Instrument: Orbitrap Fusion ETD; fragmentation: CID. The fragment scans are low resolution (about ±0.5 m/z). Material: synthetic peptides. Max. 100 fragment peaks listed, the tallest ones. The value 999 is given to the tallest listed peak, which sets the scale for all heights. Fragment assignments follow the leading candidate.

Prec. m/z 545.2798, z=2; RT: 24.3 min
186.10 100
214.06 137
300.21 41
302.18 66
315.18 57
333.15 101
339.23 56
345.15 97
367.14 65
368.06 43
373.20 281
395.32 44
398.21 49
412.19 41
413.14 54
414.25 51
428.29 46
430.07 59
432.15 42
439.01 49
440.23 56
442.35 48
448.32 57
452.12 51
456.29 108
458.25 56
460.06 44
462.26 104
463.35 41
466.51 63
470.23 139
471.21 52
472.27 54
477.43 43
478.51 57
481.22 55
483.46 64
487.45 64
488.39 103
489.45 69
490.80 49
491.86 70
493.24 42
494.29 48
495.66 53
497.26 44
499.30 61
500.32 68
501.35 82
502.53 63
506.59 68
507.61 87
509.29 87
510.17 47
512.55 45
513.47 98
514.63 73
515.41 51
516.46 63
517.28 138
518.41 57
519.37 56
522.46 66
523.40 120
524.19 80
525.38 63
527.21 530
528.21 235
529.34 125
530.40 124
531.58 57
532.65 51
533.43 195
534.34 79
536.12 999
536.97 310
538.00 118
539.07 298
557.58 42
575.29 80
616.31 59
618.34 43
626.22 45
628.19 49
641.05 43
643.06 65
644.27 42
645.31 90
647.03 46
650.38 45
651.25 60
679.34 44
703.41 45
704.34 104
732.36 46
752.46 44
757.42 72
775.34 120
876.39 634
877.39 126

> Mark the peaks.
y_3+ +GTR	333.15
y_4+ +E	462.26
y_5+ +I	575.29
y_6+ +E	704.34
y_7+ +A	775.34
y_8+ +T	876.39
y_9++ +V	488.39
b_2+ +NV	214.06
b_5-H2O+	497.26
a_2+	186.10
prec-H2O++	536.12
y_4+ iso1	463.35
y_8+ iso1	877.39

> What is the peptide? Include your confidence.
NVTAEIEGTR
Match probability: 0.99

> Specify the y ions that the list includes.
y3, y4, y5, y6, y7, y8 and y9.

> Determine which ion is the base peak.
mz=536.12; ion=prec-H2O++; description=the whole peptide after loss of water